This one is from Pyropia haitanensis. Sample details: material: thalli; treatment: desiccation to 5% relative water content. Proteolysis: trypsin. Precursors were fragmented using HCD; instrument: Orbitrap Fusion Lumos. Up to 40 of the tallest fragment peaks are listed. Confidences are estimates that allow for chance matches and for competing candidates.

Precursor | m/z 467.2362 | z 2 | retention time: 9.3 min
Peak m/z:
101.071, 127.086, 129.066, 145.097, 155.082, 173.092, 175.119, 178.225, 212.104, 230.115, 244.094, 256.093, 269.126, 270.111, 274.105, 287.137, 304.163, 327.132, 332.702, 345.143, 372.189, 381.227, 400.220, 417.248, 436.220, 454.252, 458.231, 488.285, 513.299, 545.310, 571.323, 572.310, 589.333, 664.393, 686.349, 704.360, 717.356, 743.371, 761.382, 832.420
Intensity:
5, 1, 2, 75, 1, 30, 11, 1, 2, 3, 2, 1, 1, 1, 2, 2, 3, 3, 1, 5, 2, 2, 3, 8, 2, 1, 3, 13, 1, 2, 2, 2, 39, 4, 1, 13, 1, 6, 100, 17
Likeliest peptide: TAGDTALER
Assignment confidence: very strong, 99%
Modifications: none | Monoisotopic mass: 932.4563 Da | Precursor mass error: +1.6 ppm | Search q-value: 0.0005 | Precursor neutral mass: 932.458 Da
What each peak is:
  101.071 AG-CO internal
  129.066 AG internal
  145.097 a2
  155.082 b2-H2O
  173.092 b2
  175.119 y1
  212.104 b3-H2O
  230.115 b3
  244.094 AGD internal
  256.093 GDT-H2O internal
  274.105 GDT internal
  287.137 y2-NH3
  304.163 y2
  327.132 b4-H2O
  345.143 b4
  372.189 y7-H2O++
  400.220 y3-NH3
  417.248 y3
  458.231 precursor-H2O++
  488.285 y4
  571.323 y5-H2O
  572.310 y5-NH3
  589.333 y5
  686.349 y6-H2O
  704.360 y6
  743.371 y7-H2O
  761.382 y7
  832.420 y8